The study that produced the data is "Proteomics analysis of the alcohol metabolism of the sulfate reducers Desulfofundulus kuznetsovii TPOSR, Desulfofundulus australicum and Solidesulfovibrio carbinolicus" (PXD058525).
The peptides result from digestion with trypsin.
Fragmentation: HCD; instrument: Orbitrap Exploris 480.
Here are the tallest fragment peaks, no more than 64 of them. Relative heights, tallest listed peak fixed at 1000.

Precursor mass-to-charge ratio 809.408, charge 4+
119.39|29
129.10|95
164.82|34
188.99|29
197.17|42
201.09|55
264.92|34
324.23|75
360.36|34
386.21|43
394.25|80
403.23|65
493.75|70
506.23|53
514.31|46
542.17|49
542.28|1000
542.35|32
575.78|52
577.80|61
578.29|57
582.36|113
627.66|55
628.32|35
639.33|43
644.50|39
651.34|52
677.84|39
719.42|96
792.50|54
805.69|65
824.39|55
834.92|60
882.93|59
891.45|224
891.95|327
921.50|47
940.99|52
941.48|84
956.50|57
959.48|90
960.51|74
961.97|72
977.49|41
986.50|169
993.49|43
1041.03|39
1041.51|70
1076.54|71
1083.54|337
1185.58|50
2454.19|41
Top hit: [Gln->pyro-Glu]-QEPPAKPVEPEKPDAANVAEAPPSDESKPAR (fairly confident, 90%)
Modified residues: cyclisation to pyroglutamate on the N-terminus; Molecular formula: C140H220N38O50; Calculated monoisotopic mass: 3233.5841 Da; Intensity explained: 63%; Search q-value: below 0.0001; Measured neutral mass: 3233.603 Da; Residues whose order the peaks leave open: Q1-A5, K6-E9, P10-E11, K12-N17, P23-R31
Assignments: y9 986.50, y9²⁺ 493.75, y10 1083.54, y10²⁺ 542.28, y11²⁺ 577.80, y13²⁺ 677.84, b5 506.23, b9 959.48, b11 1185.58, b17²⁺ 891.45, b18²⁺ 940.99, b18³⁺ 627.66, b19³⁺ 651.34, b20²⁺ 1041.03, b21²⁺ 1076.54, b9-H2O 941.48, b17-NH3²⁺ 882.93, internal AE 201.09, internal PPAK 394.25, b17²⁺ iso1 891.95